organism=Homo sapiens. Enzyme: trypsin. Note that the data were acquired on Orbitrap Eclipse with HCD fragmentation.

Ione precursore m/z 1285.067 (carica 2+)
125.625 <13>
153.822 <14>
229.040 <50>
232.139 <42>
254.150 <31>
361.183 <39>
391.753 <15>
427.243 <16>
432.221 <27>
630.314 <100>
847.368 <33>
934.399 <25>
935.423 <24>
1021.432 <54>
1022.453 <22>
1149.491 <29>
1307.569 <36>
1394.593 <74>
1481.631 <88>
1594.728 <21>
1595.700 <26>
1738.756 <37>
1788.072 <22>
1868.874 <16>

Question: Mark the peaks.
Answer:
| m/z | ion |
|---|---|
| 232.139 | y2 |
| 361.183 | y3 |
| 432.221 | y4 |
| 630.314 | y6 |
| 847.368 | y8 |
| 934.399 | y9 |
| 1021.432 | y10 |
| 1149.491 | y11 |
| 1307.569 | y13 |
| 1394.593 | y14 |
| 1481.631 | y15 |
| 1594.728 | y16 |
| 1738.756 | y18 |
| 254.150 | b3-H2O |

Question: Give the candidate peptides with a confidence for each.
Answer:
  GTLLDSDEGSLSSGTQSSGC(cam)PTAEGR: very high, 99%

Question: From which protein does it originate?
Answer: Rho guanine nucleotide exchange factor TIAM2 (TIAM2, Q8IVF5), residues 1513 to 1538.

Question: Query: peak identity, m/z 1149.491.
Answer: The peak at m/z 1149.491 is y11: the last 11 residues (QSSGCPTAEGR), charge 1+.